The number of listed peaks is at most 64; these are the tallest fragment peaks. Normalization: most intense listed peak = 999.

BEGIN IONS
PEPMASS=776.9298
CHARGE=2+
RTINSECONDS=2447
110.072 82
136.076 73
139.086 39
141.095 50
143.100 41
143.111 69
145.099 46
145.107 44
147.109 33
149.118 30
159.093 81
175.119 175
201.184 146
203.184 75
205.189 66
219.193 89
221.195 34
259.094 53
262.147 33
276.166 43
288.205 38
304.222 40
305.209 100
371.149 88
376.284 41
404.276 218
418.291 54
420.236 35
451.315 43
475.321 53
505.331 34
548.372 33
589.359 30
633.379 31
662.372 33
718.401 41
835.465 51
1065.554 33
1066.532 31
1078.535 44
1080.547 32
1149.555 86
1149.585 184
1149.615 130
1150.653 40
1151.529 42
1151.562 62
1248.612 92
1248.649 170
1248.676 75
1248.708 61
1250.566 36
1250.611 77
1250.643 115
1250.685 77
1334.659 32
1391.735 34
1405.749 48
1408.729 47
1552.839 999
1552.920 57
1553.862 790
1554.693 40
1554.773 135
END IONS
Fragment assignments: y1 = 175.119, y2 = 262.147, a1 = 376.284, b1 = 404.276, b2 = 475.321, b3 = 589.359, b4 = 718.401, y7 = 835.465, b7 = 1065.554, y9 = 1078.535, y10 = 1149.585
Peptide call: [iTRAQ8plex]-VANEAEFILSR
Chance of being right: 99%
Chemical formula: C62[13C]7H113N18[15N]O21; Calculated monoisotopic mass: 1551.8564 Da; Matched intensity: 15%; Bond coverage: 7 of 10; Protein's organism: Felis catus; Precursor neutral mass: 1551.845 Da

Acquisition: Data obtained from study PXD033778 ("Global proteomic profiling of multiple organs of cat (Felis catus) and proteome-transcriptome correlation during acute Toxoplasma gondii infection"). The sample analysed here came from Felis catus. Sample details: time: 7 days post-infection. enzyme=trypsin. The experiment used TripleTOF 5600 as its mass spectrometer.